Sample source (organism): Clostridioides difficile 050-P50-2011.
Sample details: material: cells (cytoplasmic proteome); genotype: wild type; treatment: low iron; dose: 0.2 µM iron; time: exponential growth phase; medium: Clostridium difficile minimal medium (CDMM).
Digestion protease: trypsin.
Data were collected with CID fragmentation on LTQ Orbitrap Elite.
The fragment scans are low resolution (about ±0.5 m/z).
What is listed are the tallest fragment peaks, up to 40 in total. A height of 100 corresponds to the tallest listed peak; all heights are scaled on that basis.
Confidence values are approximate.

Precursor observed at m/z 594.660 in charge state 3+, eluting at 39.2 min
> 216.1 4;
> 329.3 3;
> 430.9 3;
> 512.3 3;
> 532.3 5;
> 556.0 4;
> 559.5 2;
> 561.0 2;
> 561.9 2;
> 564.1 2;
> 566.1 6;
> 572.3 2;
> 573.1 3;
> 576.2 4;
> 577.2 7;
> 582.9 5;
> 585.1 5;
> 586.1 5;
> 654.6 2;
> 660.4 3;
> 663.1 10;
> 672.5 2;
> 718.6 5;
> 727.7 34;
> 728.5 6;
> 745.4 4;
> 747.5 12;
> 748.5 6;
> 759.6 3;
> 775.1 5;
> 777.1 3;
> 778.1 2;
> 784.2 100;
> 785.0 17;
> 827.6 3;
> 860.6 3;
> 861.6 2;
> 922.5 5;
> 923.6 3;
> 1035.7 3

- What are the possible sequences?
  SKIETISYISQGEAKK
Confidence: 99%

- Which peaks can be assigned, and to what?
  532.3 = y(5)+, 660.4 = y(6)+, 747.5 = y(7)+, 860.6 = y(8)+, 430.9 = y(8)++, 512.3 = y(9)++, 556.0 = y(10)++, 663.1 = y(12)++, 727.7 = y(13)++, 784.2 = y(14)++, 216.1 = b(2)+, 559.5 = b(5)+, 672.5 = b(6)+, 759.6 = b(7)+, 922.5 = b(8)+, 1035.7 = b(9)+, 561.9 = b(10)++, 748.5 = y(7)+ iso1, 861.6 = y(8)+ iso1, 923.6 = b(8)+ iso1

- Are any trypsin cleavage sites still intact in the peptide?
  2 missed: after K2 and K15.

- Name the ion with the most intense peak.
  The peak at m/z 784.2 is y(14)++: the last 14 residues (IETISYISQGEAKK), charge 2+.

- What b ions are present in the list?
  b2, b5, b6, b7, b8, b9 and b10.